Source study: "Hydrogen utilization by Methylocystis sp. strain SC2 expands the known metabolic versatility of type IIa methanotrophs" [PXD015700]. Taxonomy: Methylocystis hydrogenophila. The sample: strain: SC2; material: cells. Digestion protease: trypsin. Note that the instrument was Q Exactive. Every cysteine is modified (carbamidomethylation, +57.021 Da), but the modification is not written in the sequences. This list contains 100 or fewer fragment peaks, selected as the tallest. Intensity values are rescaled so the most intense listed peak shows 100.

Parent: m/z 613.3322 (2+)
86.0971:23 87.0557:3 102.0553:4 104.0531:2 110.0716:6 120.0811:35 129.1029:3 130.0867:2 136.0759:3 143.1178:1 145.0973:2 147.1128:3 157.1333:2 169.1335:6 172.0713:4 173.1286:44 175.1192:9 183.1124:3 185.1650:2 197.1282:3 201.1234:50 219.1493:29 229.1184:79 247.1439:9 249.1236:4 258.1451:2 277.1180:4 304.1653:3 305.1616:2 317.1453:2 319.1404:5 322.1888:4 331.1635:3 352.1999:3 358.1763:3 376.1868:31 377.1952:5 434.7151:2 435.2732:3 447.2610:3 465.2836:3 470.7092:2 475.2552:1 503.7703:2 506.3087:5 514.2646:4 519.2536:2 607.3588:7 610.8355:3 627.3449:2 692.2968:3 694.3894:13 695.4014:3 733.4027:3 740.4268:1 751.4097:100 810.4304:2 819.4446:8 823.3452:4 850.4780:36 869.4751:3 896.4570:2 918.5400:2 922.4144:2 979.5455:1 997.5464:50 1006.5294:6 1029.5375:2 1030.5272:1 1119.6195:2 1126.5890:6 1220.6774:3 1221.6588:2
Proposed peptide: VEFVGSTAIFR
Match confidence: firm, 99%
Close rivals: none found
Mods: none
Formula: C57H88N14O16
Theoretical neutral mass: 1224.6503 Da
Cleavages seen: 10 of 10
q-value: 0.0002
Protein match: Class I SAM-dependent methyltransferase (EHO51_06205, A0A3G8M5B9)
Residues the ladder does not order: none
Interpreted peaks:
- 86.0971: Imm-L/I
- 102.0553: Imm-E
- 120.0811: Imm-F
- 175.1192: y1
- 201.1234: a2
- 219.1493: int. FV-CO
- 229.1184: b2
- 247.1439: int. FV
- 249.1236: int. EF-CO
- 277.1180: int. EF
- 304.1653: int. FVG
- 305.1616: y2-NH3
- 317.1453: int. GSTA
- 322.1888: y2
- 358.1763: b3-H2O
- 376.1868: b3
- 435.2732: y3
- 447.2610: a4
- 475.2552: b4
- 506.3087: y4
- 514.2646: b5-H2O
- 607.3588: y5
- 694.3894: y6
- 733.4027: y7-H2O
- 751.4097: y7
- 850.4780: y8
- 979.5455: y9-H2O
- 997.5464: y9
- 1126.5890: y10
Looks chimeric with: SLGNFVTIHELLHTEK/3 at m/z 613.33, with y1 147.1128, b3 258.1451, b5 519.2536, y5 627.3449, y6 740.4268, y7 869.4751, y8 1006.5294, y9 1119.6195